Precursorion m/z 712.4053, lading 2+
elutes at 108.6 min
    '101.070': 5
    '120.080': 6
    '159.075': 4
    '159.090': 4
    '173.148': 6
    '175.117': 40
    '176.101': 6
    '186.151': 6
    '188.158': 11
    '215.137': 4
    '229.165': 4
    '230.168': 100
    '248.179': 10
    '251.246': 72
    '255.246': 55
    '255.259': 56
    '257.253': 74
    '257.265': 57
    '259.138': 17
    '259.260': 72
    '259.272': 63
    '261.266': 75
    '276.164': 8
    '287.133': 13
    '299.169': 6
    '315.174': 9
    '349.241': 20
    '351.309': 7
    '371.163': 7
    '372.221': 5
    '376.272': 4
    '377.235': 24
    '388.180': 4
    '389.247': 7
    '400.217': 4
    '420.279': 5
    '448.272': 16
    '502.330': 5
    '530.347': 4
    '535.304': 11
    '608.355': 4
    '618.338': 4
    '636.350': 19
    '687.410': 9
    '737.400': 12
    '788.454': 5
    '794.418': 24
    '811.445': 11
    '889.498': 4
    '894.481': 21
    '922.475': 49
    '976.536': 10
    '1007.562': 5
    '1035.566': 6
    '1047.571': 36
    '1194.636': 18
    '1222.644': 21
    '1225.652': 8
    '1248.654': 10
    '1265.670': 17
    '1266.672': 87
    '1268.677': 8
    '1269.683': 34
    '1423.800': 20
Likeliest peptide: [TMT6plex]-FASTTGQLLTR
Confidence: 0.99
Modified residues: a TMT 6/10/11-plex tag on the N-terminus; Intensity explained: 39%; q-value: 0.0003; From protein: Aldehyde oxidase/xanthine dehydrogenase a/b hammerhead domain-containing protein (MGAL_10B070508, A0A8B6FIG4); Protein's organism: Mytilus galloprovincialis; Precursor neutral mass: 1422.796 Da
Peak identities: 175.117 (y1 +R), 276.164 (y2 +T), 389.247 (y3 +L), 502.330 (y4 +L), 687.410 (y6 +GQ), 788.454 (y7 +T), 889.498 (y8 +T), 976.536 (y9 +S), 1047.571 (y10 +A), 377.235 (b1 +[TMT6plex]-F), 448.272 (b2 +A), 535.304 (b3 +S), 636.350 (b4 +T), 737.400 (b5 +T), 794.418 (b6 +G), 922.475 (b7 +Q), 1035.566 (b8 +L), 259.138 (y2-NH3), 372.221 (y3-NH3), 618.338 (b4-H2O), 349.241 (a1), 420.279 (a2), 608.355 (a4), 894.481 (a7), 1007.562 (a8), 1423.800 (precursor), 287.133 (TGQ internal), 299.169 (GQL internal), 388.180 (TTGQ internal), 400.217 (TGQL internal), 101.070 (Imm-Q), 120.080 (Imm-F), 230.168 (whole tag)

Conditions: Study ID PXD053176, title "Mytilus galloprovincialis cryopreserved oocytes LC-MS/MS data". The sample originates from Mytilus galloprovincialis. The sample: material: oocytes; multiplexed conditions: seawater control, DMSO 1.5 M, ethylene glycol 1.5 M, each cryoprotectant with flash freezing or monitored slow freezing; fraction: 7. The digest was prepared with trypsin. The instrument used was LTQ Orbitrap Elite.